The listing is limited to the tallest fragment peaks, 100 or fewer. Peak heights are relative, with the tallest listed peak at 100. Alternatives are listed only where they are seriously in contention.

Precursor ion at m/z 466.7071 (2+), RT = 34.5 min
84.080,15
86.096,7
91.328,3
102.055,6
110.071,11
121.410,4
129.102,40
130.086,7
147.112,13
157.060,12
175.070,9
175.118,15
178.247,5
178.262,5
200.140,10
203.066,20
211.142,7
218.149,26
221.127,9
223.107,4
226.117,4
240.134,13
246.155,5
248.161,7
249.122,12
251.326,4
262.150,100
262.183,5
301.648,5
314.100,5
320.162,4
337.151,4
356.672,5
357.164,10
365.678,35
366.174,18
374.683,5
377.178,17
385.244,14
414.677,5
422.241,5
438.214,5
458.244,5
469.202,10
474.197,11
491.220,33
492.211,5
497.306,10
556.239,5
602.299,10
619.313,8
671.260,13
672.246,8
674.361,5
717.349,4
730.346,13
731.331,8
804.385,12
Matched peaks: 175.12 is y1; 262.15 is y2; 377.18 is y3; 491.22 is y4; 619.31 is y5; 730.35 is y6; 365.68 is y6^2; 203.07 is b2; 314.10 is b3; 556.24 is b5; 671.26 is b6; 474.20 is y4-NH3; 301.65 is y5-NH3^2; 356.67 is y6-H2O^2; 357.16 is y6-NH3^2; 414.68 is y7-NH3^2; 175.07 is a2; 240.13 is internal E(-18.01)K; 469.20 is internal DE(-18.01)KN; 84.08 is imm. K-NH3
Suggested sequence: SDE(-18.01)KNDSR (confidence 0.90)
PTMs: dehydration on E3
Chemical formula: C35H57N13O17
Calculated monoisotopic mass: 931.3995 Da
Measured neutral mass: 931.400 Da

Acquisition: Digest: trypsin. Fragmentation mode: HCD.